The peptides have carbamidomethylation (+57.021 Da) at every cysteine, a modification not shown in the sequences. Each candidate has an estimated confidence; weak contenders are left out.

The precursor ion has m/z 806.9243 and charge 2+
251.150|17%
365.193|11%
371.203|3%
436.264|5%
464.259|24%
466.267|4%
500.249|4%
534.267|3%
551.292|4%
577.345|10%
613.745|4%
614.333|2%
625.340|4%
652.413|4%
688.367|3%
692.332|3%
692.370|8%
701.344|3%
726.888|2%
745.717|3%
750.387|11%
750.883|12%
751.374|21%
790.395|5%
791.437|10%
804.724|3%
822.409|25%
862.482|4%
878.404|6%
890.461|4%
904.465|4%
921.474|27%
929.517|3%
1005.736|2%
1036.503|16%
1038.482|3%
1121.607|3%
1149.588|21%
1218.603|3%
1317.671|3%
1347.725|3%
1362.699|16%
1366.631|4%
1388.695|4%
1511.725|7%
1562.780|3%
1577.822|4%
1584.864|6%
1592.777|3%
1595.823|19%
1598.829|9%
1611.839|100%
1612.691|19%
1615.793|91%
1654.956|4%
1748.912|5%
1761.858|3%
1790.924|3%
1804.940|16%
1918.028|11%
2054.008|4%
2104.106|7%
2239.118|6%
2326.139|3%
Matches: {"LHNVLDVAAEYNVR": 0.99}
Monoisotopic mass: 1611.8369 Da
Share of listed intensity explained: 38%
Backbone bonds with an ion: 9 of 13
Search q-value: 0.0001
Measured neutral mass: 1611.834 Da
Peptide ends: one end was not made by the enzyme
Order taken from the database: A9-E10, Y11-R14
Peak labels:
y4 551.292
y6 751.374
y7 822.409
y8 921.474
y9 1036.503
y10 1149.588
y12 1362.699
y13^2+ 750.387
b2 251.150
b3 365.193
b4 464.259
b5 577.345
b6 692.370
b7 791.437
b8 862.482
y3-17 371.203
y4-17 534.267
a4 436.264
y13^2+ M+1 750.883

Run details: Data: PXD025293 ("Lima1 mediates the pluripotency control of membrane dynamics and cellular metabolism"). Source organism: Mus musculus. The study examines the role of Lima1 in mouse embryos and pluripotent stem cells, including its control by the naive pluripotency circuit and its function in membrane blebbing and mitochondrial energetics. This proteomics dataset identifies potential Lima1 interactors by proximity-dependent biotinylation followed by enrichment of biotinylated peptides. Enzyme used for proteolysis: trypsin. MS used: timsTOF Pro. The peak lists were processed by MaxQuant, which moves fragments of known charge to their 1+ m/z.